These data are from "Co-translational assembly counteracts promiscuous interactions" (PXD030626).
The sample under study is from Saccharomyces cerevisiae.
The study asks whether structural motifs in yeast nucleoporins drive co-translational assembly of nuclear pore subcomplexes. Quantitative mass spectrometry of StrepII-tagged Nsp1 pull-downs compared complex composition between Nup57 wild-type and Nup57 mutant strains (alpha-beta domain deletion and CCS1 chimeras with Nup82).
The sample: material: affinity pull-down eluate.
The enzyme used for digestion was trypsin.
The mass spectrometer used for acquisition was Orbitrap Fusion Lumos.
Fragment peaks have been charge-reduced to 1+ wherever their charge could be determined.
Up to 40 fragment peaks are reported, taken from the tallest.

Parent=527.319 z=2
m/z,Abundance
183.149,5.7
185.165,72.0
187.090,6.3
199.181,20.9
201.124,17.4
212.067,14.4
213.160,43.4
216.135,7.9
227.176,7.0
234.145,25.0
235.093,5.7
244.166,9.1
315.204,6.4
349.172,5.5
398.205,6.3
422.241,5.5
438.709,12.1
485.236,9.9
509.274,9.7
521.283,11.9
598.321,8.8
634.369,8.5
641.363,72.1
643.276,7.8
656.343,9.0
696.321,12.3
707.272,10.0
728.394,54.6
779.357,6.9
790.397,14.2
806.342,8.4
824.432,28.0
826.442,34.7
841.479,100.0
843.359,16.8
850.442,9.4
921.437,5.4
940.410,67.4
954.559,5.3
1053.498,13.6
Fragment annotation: y2 at 244.166, y3 at 315.204, y6 at 641.363, y7 at 728.394, y8 at 841.479, y9 at 954.559, b2 at 213.160, a2 at 185.165, internal-II-CO at 199.181, internal-IS at 201.124, internal-II at 227.176, internal-PTQA at 398.205
Proposed sequence: VIISPTQAPK
Reliability: 0.99
PTMs: none | Elemental formula: C48H84N12O14 | Intensity explained: 52% | Bond coverage: 6 of 9 | From protein: Rab proteins geranylgeranyltransferase component A (MRS6, P32864) | Residues: 332-341 | Neutral mass: 1052.623 Da | Order taken from the database: P5-Q7, P9-K10